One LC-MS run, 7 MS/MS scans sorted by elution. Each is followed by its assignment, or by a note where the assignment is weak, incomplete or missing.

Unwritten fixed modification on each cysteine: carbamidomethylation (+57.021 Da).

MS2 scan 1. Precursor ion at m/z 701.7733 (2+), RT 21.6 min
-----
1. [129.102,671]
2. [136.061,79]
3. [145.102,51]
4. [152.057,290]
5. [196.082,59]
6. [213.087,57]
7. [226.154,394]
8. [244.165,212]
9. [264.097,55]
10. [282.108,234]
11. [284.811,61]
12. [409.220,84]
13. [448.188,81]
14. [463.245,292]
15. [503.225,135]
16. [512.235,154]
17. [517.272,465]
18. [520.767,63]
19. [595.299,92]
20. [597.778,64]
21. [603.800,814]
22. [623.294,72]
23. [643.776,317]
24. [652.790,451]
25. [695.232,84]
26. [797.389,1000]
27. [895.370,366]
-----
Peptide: KPS[Phospho]GDS[Phospho]QPSSPR
Probability: 20%
Also possible: KPSGDS[Phospho]QPSS[Phospho]PR 10%; KPS[Phospho]GDSQPSS[Phospho]PR 5%; KPSGDSQPS[Phospho]S[Phospho]PR 5%
Fragment annotation under the best match:
652.790: parent-H3PO4^2
226.154: b2

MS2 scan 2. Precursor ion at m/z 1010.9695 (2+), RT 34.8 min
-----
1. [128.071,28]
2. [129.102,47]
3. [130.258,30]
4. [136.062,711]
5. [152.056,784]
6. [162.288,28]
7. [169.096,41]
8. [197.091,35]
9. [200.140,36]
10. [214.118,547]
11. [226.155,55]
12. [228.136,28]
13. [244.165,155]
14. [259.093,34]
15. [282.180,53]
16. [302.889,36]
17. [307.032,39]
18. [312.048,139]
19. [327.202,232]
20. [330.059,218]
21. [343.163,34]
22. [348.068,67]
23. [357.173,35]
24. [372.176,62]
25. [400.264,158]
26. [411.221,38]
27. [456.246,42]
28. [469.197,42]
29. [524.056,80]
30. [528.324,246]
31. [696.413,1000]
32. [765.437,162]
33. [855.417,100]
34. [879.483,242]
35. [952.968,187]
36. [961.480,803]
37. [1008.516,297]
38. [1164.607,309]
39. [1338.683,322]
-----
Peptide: VNLEESSGVENS[Phospho]PAGARPK
Probability: 99%
Mods: phosphorylation on S12
Share of listed intensity explained: 55%
Source protein: Sec1 family domain-containing protein 1 (SCFD1, Q8WVM8)
Residues: 292-310
Fragment annotation:
696.413: y7
214.118: b2
1338.683: y14-H3PO4
1164.607: y12-H3PO4
1008.516: y10-H3PO4
528.324: y5
879.483: y9-H3PO4
327.202: b3
765.437: y8-H3PO4
400.264: y3
244.165: y2
855.417: y17-H3PO4^2
372.176: int(LEE)
226.155: y2-H2O
129.102: y1-H2O
456.246: b4
169.096: int(PA)
197.091: b2-NH3
357.173: int(NLE)
259.093: int(EE)
343.163: int(VEN)

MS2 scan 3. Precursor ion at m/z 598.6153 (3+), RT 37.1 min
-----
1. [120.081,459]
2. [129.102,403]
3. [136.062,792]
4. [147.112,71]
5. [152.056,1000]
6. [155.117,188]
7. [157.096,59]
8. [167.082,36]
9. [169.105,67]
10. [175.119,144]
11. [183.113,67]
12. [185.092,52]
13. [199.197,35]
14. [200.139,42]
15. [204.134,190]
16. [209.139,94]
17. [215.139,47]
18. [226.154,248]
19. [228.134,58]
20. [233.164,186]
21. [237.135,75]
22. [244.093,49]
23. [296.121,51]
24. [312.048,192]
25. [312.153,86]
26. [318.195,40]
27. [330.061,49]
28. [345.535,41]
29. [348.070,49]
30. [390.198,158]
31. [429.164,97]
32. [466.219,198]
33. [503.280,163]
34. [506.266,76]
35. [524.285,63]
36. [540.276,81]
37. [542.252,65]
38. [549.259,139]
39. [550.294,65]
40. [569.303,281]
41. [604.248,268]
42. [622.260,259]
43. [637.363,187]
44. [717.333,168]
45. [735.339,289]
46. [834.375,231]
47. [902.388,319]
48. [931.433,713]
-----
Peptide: KPS[Phospho]QTLQPSEDLADGK
Probability: 98%
Mods: phosphorylation on S3
Share of listed intensity explained: 42%
Source protein: PR domain zinc finger protein 2 (PRDM2, Q13029)
Residues: 419-434
Fragment annotation:
931.433: y9
129.102: y1-H2O
735.339: b6
604.248: b5-H2O
622.260: b5
226.154: b2
834.375: y8
466.219: y9^2
204.134: y2
637.363: b6-H3PO4
717.333: b6-H2O
503.280: y5
390.198: y4
147.112: y1
524.285: b5-H3PO4
244.093: int(ADG)

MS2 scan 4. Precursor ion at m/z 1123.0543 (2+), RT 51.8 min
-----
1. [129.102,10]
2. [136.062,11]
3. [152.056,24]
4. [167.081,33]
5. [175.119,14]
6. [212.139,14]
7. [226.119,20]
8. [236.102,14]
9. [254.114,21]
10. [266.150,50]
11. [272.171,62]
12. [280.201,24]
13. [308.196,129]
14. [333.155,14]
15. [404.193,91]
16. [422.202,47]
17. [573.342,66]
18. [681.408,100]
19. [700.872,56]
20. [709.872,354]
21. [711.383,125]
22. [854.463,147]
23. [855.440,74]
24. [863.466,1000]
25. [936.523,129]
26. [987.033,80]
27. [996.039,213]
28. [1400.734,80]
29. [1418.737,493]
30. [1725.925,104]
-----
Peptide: SS[Phospho]PPAPPLPPGSGSPGTPQALPR
Probability: 65%
Also possible: S[Phospho]SPPAPPLPPGSGSPGTPQALPR 25%
Source protein: SH3 domain-binding protein 1 (SH3BP1, Q9Y3L3)
Residues: 585-607
Fragment annotation under the best match:
863.466: y18^2
1418.737: y15
709.872: y15^2
996.039: y21^2
854.463: y18-H2O^2
308.196: int(PPL)
936.523: y9
1725.925: y18
681.408: y6
1400.734: y15-H2O
987.033: y21-H2O^2
573.342: int(PPAPPL)
272.171: y2
700.872: y15-H2O^2
266.150: int(PPA)
422.202: b5-H3PO4
254.114: b3-H3PO4
226.119: int(PQ)
175.119: y1

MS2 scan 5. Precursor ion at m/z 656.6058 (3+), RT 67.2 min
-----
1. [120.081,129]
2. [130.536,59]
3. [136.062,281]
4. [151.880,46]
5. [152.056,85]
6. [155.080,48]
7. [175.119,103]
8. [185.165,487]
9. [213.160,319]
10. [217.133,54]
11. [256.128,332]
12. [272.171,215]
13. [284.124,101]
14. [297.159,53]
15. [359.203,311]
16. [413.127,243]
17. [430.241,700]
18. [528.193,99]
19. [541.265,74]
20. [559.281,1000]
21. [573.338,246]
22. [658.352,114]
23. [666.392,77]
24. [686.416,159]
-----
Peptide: VLLGFS[Phospho]SDES[Phospho]DVEASPR
Probability: 40%
Also possible: VLLGFSS[Phospho]DES[Phospho]DVEASPR 35%; VLLGFS[Phospho]S[Phospho]DESDVEASPR 10%
Source protein: Inner nuclear membrane protein Man1 (LEMD3, Q9Y2U8)
Residues: 135-151
Fragment annotation under the best match:
559.281: y5
430.241: y4
185.165: a2
256.128: int(ASP)
213.160: b2
359.203: y3
272.171: y2
120.081: Imm-F
658.352: y6
175.119: y1

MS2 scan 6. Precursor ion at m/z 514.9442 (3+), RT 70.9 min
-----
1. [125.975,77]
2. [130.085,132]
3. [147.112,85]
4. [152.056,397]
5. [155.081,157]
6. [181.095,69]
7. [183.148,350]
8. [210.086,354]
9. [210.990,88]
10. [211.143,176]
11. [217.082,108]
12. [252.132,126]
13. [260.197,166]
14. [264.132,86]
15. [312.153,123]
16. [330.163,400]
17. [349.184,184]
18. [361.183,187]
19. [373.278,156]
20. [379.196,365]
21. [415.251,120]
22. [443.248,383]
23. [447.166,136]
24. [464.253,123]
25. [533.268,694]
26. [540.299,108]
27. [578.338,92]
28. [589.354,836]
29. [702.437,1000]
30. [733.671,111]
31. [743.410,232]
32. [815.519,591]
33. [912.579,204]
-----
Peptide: AT[Phospho]PPPSPLLSELLK
Probability: 90%
Also possible: ATPPPS[Phospho]PLLSELLK 10%
Mods: phosphorylation on T2
Share of listed intensity explained: 80%
Fragment annotation under the best match:
702.437: y6
589.354: y5
533.268: b6-H3PO4
815.519: y7
330.163: int(LSE)
443.248: int(LLSE)
379.196: int(PPPS)
183.148: int(PL-CO)
743.410: b8-H3PO4
912.579: y8
349.184: b4-H3PO4
211.143: int(PL)
260.197: y2
155.081: b2-H3PO4
373.278: y3
447.166: b4
130.085: y1-NH3
252.132: b3-H3PO4
312.153: int(LSE-H2O)
217.082: int(SE)
540.299: int(PLLSE)
147.112: y1

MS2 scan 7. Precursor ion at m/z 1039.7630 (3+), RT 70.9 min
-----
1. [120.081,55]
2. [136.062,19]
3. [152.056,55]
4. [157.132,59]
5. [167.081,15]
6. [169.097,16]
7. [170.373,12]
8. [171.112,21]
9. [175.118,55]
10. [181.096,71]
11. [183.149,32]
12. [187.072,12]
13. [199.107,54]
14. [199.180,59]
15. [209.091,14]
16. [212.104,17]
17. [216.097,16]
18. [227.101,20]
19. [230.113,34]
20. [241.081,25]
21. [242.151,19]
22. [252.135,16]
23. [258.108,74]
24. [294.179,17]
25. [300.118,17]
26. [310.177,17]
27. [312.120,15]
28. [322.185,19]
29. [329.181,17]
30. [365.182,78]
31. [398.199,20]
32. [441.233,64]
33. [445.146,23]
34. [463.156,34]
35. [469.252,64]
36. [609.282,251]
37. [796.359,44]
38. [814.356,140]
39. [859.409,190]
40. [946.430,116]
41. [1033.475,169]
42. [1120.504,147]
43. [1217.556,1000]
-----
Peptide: AIGSGESET[Phospho]PPST[Phospho]PTAQEPSSSGGFEFFR
Probability: 30%
Also possible: AIGSGES[Phospho]ETPPST[Phospho]PTAQEPSSSGGFEFFR 20%; AIGSGESET[Phospho]PPS[Phospho]TPTAQEPSSSGGFEFFR 10%; AIGSGES[Phospho]ETPPS[Phospho]TPTAQEPSSSGGFEFFR 5%
Fragment annotation under the best match:
1217.556: y11
609.282: y11^2
859.409: y7
1033.475: y9
1120.504: y10
814.356: b9-H3PO4
258.108: int(QE)
181.096: int(PT-H2O)
469.252: y3
157.132: a2
120.081: Imm-F
175.118: y1
199.107: int(PT)
463.156: int(T[Phospho]PPS)
230.113: int(QE-CO)
171.112: int(IG)
227.101: int(EP)
322.185: y2
242.151: b3
329.181: b4
209.091: int(EP-H2O)
187.072: int(GE)

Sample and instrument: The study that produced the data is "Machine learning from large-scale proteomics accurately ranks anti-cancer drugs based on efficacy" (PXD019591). Organism(s): Homo sapiens. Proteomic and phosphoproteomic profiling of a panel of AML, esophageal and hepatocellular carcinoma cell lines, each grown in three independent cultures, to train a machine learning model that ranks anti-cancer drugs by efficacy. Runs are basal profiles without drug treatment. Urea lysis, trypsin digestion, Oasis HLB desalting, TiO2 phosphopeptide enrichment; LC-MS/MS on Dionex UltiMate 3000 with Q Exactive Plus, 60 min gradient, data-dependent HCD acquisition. Sample details: material: cancer cell line. The proteins were cleaved with trypsin. Recorded on Q Exactive Plus.